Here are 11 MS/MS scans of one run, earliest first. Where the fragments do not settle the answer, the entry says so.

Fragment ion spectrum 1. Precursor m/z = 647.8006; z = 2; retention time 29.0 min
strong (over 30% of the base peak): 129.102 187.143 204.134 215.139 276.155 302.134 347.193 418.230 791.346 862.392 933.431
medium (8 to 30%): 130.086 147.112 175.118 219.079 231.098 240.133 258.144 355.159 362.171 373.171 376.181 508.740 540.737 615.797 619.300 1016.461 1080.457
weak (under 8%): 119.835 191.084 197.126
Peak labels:
129.102: y1-H2O+
130.086: y1-NH3+
147.112: y1+
187.143: a2+
191.084: internal M[Oxidation]A-CO
197.126: b2-H2O+
204.134: y2+
215.139: b2+
219.079: internal M[Oxidation]A
302.134: y3-NH3+
362.171: b3+
376.181: y4+
540.737: y11++
615.797: prec-CH4SO++
619.300: y6+
791.346: y8+
862.392: y9+
933.431: y10+
1016.461: y11-CH4SO+
1080.457: y11+
Top candidate: TLM[Oxidation]AAGDKDGDGK
Assignment confidence: firm
Chemical formula: C51H87N15O22S | Precursor mass error: -0.3 ppm

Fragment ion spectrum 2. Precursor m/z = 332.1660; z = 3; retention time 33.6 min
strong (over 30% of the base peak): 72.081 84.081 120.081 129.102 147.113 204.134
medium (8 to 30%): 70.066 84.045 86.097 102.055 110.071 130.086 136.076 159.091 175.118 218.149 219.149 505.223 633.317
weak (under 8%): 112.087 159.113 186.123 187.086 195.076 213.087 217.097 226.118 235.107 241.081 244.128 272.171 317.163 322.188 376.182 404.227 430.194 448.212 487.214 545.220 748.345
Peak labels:
72.081: Imm-V
84.045: Imm-E-H2O
84.081: Imm-K-NH3
102.055: Imm-E
120.081: Imm-F
129.102: y1-H2O+
130.086: y1-NH3+
147.113: y1+
186.123: y2-H2O+
204.134: y2+
219.149: a2+
244.128: internal DK
317.163: y6++
376.182: y4+
430.194: internal DKEG
448.212: y8++
487.214: y5-H2O+
505.223: y5+
633.317: y6+
748.345: y7+
Top candidate: VFDKEGDGK
Assignment confidence: firm
Chemical formula: C43H67N11O16 | Precursor mass error: -0.6 ppm

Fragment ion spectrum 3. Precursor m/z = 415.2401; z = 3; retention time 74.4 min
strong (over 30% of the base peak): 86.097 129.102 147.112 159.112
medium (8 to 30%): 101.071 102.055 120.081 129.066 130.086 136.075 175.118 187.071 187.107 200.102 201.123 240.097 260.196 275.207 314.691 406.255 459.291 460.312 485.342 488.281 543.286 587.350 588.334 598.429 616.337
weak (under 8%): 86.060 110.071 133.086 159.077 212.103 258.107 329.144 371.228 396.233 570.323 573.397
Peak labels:
86.097: Imm-L/I
101.071: Imm-Q
102.055: Imm-E
129.102: y1-H2O+
130.086: y1-NH3+
147.112: y1+
260.196: y2+
329.144: internal EAQ
371.228: y3-NH3+
396.233: b3-H2O+
459.291: y4+
543.286: b4+
570.323: y5-H2O+
588.334: y5+
Top candidate: RKEEIEAQIK
Assignment confidence: good
Chemical formula: C53H94N16O18 | Precursor mass error: +4.2 ppm

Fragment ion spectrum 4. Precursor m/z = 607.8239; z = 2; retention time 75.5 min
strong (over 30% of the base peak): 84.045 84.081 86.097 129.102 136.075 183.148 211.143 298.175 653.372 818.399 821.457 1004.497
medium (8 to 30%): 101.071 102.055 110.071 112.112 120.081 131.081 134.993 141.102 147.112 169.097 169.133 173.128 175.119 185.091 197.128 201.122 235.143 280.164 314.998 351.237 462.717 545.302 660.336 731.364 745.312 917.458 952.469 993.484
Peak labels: -
Top candidate: not identified

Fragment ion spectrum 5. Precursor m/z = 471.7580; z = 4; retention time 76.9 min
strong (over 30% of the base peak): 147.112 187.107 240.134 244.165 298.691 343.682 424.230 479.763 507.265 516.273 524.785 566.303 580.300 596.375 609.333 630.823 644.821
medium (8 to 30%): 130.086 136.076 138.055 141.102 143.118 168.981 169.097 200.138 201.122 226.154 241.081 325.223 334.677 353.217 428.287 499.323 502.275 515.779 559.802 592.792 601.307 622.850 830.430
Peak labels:
130.086: y1-NH3+
141.102: internal PA-CO
147.112: y1+
169.097: internal PA
226.154: y2-H2O+
240.134: internal PAA
244.165: y2+
298.691: y6++
353.217: internal PAAL
424.230: b8++
428.287: y4+
499.323: y5+
507.265: b10-H2O++
516.273: b10++
580.300: b11++
596.375: y6+
644.821: b12++
830.430: b8-NH3+
Top candidate: GGPRPRPEPSQEPAALPK
Assignment confidence: good
Chemical formula: C82H134N26O25 | Precursor mass error: +0.8 ppm

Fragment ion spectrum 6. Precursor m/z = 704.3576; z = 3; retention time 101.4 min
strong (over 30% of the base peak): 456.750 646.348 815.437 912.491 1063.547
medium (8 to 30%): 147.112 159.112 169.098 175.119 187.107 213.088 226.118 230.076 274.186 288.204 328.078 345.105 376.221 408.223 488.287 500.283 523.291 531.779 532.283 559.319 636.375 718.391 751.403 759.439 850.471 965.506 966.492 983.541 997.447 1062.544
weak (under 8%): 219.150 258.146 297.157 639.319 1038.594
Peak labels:
159.112: a2+
169.098: b2-H2O+
175.119: y1+
187.107: b2+
226.118: internal PQ
258.146: b3+
274.186: y2+
297.157: internal PQA
408.223: y7++
456.750: y8++
500.283: y4+
718.391: y6+
815.437: y7+
912.491: y8+
965.506: y9-H2O+
966.492: y9-NH3+
983.541: y9+
Top candidate: SVATGPM[Oxidation]TPQAAAPPAFPEVR
Assignment confidence: good
Chemical formula: C93H147N25O29S | Precursor mass error: -0.4 ppm
Likely also present: DNDPDVDLFAGTK [z=2] - y1+ 147.112, b2+ 230.076, b3+ 345.105, y4+ 376.221, y5+ 523.291, y8+ 850.471, y10+ 1062.544

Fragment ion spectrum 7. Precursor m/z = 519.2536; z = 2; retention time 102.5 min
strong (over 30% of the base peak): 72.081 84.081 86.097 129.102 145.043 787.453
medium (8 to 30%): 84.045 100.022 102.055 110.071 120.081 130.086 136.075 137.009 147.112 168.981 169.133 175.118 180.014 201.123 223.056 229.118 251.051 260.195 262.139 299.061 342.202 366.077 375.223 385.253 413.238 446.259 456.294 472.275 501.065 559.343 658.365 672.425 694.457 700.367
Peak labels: -
Top candidate: unidentified

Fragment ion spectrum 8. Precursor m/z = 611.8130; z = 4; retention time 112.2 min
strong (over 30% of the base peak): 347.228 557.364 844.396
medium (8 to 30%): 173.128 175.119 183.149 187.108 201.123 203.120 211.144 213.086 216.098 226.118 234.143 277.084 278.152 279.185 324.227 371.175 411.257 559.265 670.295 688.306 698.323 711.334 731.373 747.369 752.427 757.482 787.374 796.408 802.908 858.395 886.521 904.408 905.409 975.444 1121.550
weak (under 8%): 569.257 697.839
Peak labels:
213.086: b2-CH4SO+
234.143: y2+
277.084: b2+
279.185: y5++
324.227: internal PIL
347.228: y3+
411.257: internal TVPI
557.364: y5+
757.482: y7+
886.521: y8+
Top candidate: M[Oxidation]EDTLEHTDKGVSVETVPILSK
Assignment confidence: good
Chemical formula: C104H174N26O39S | Precursor mass error: +3.1 ppm

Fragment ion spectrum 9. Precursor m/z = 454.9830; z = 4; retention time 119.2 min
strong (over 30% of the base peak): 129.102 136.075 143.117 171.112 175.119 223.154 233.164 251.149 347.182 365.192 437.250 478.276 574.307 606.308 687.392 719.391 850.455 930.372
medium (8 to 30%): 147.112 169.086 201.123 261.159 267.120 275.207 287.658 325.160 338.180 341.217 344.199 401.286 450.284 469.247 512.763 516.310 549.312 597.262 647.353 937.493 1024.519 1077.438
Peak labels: -
Top candidate: unknown
Part of the spectrum fits: HLNLAENSSYIHVYR [z=4] - y1+ 175.119, b2+ 251.149, y2+ 338.180, b3+ 365.192, y3+ 437.250, b4+ 478.276, b5+ 549.312, y4+ 574.307, y5+ 687.392, y6+ 850.455, y7+ 937.493, y8+ 1024.519

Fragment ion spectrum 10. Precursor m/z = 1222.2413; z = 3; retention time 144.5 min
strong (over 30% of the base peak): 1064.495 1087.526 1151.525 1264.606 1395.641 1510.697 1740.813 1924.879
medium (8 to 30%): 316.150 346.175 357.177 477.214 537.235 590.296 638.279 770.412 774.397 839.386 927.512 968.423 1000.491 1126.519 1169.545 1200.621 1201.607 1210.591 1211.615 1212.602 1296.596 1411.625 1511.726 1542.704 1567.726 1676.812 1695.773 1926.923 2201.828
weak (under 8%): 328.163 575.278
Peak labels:
316.150: y3-NH3+
328.163: internal PTF-H2O
346.175: internal PTF
357.177: internal LQD
477.214: internal PTFM
537.235: y5+
590.296: internal PTFMI
638.279: y6+
774.397: y8-CH4SO+
839.386: b8+
968.423: b9+
1000.491: y10-CH4SO+
1064.495: y10+
1087.526: y11-CH4SO+
1126.519: b22-H2O++
1151.525: y11+
1264.606: y12+
1296.596: b12+
1395.641: y13+
1411.625: b13+
1510.697: b14+
1542.704: y14+
1567.726: b15+
1676.812: y16-CH4SO+
1695.773: b16+
1740.813: y16+
1924.879: b19+
Top candidate: GISEDSHLESLQDVGQSAAPTFMISPETVTGM[Oxidation]GEK
Assignment confidence: good
Chemical formula: C154H246N40O59S2 | Precursor mass error: +2.7 ppm

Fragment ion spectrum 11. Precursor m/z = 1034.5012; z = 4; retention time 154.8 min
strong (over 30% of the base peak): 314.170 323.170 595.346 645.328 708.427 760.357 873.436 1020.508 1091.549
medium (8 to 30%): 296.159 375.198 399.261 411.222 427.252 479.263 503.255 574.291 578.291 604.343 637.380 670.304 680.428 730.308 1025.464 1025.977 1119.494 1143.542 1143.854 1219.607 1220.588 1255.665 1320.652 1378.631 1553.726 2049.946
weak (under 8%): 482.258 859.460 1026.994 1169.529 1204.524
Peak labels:
296.159: b3-H2O+
314.170: b3+
323.170: y6++
375.198: y3+
399.261: a4+
427.252: b4+
503.255: y4+
574.291: y5+
578.291: internal PPQPAS
604.343: internal PLAPPQ
645.328: y6+
670.304: internal PAEEDK
680.428: a7+
708.427: b7+
760.357: y7+
873.436: y8+
1020.508: y9+
1025.464: y18++
1091.549: y10+
1219.607: y11+
1320.652: y12+
2049.946: y18+
Top candidate: EALLPLAPPQPASPAEEDKMPPYDEQTQAFIDAAQEAR
Assignment confidence: good
Chemical formula: C182H280N46O62S | Precursor mass error: -3.3 ppm

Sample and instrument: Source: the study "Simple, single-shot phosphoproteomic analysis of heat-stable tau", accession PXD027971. Species listed for the study: Macaca mulatta and Rattus norvegicus. Digestion protease: trypsin. What were the spectra measured on? Q Exactive.